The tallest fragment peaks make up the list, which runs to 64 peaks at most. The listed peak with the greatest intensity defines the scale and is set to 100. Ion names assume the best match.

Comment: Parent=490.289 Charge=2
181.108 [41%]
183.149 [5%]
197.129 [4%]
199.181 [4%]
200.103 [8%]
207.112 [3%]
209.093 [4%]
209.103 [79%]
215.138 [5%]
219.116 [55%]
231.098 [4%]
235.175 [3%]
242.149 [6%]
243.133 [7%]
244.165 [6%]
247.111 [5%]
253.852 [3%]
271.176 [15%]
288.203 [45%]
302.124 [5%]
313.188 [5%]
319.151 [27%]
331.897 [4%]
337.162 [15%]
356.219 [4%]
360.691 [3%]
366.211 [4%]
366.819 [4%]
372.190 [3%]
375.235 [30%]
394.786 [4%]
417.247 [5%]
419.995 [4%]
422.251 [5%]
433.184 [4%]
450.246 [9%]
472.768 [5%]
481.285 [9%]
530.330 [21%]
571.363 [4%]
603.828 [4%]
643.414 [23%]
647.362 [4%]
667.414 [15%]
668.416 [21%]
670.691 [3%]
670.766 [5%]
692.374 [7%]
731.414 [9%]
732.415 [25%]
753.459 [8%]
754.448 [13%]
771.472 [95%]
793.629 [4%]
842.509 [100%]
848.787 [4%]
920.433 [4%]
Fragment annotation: 288.203 [y2 +IR], 417.247 [y3 +E], 530.330 [y4 +L], 643.414 [y5 +I], 771.472 [y6 +Q], 842.509 [y7 +A], 209.103 [b2 +HA], 337.162 [b3 +Q], 450.246 [b4 +I], 692.374 [b6 +LE], 271.176 [y2-NH3], 753.459 [y6-H2O], 754.448 [y6-NH3], 319.151 [b3-H2O], 181.108 [a2], 422.251 [a4], 481.285 [prec-H2O++], 200.103 [int(AQ)], 215.138 [int(LE-CO)], 242.149 [int(QI)], 243.133 [int(LE)], 313.188 [int(AQI)], 356.219 [int(ILE)]
Sequence: HAQILEIR [99%]
Mods: none
Elemental formula: C43H74N14O12
Theoretical neutral mass: 978.5611 Da
Bonds covered: 6 of 7
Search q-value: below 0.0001
Residues whose order the peaks leave open: I7-R8

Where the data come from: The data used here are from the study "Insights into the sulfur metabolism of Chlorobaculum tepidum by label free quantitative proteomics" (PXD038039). The sample is from Chlorobaculum tepidum TLS. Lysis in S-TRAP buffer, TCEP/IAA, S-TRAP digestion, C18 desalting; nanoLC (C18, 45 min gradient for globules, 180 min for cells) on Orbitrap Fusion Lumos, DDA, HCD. Conditions of this sample: material: whole cell lysate; time: 40 hours post incubation. The digesting enzyme was trypsin. Ions fragmented via HCD.